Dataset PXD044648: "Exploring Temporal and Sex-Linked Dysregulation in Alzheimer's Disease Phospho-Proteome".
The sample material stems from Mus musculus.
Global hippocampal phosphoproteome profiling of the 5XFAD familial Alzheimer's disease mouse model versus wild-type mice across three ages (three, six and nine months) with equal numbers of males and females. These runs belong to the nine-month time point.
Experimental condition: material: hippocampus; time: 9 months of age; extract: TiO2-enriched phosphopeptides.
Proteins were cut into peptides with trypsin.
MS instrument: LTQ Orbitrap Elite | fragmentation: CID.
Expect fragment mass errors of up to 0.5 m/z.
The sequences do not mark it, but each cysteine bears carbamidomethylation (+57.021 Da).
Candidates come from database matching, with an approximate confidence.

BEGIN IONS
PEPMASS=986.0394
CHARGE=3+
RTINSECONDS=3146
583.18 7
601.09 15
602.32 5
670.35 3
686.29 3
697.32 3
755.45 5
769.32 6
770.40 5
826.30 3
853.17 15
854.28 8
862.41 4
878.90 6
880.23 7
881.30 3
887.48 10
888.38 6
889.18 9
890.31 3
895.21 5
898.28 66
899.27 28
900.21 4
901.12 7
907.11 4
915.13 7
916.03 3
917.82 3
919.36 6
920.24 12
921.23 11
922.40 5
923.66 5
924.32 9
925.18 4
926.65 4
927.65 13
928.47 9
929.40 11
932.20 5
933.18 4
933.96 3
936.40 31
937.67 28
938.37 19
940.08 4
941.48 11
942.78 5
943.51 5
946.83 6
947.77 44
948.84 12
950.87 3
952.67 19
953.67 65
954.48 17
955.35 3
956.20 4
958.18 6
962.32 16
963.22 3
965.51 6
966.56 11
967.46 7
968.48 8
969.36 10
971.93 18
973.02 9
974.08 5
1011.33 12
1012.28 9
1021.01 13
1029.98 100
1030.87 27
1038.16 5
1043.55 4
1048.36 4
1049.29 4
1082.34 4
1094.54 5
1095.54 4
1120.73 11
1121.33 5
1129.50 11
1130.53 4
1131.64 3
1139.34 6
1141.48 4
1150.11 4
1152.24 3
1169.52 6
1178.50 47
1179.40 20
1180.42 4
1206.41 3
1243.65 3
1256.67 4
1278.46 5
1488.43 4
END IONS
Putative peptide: EAAEAEPAEPSS[Phospho]PAAEAEGASAS[Phospho]STSS[Phospho]PK
ID confidence: unlikely, 35%
Close rivals: EAAEAEPAEPSS[Phospho]PAAEAEGASASS[Phospho]TSS[Phospho]PK, unlikely, 10%; EAAEAEPAEPSS[Phospho]PAAEAEGAS[Phospho]ASSTSS[Phospho]PK, unlikely, 10%; EAAEAEPAEPSS[Phospho]PAAEAEGASAS[Phospho]STS[Phospho]SPK, unlikely, 5%
The site of the modification is ambiguous.
Assigned peaks, assuming the first:
583.18 b6-H2O
601.09 b6
686.29 y6
769.32 b8
826.30 y8-H3PO4
853.17 y7
889.18 b19-H3PO4 2+ or y18-H3PO4 2+
898.28 b9
899.27 b9 13C
924.32 y8
925.18 y8 13C
937.67 y18 2+ or b19 2+
953.67 precursor-H3PO4 3+
1011.33 y9
1012.28 y9 13C
1021.01 y20-H2O 2+
1029.98 y20 2+
1139.34 y11
1178.50 y23 2+
1278.46 y25 2+
1488.43 b15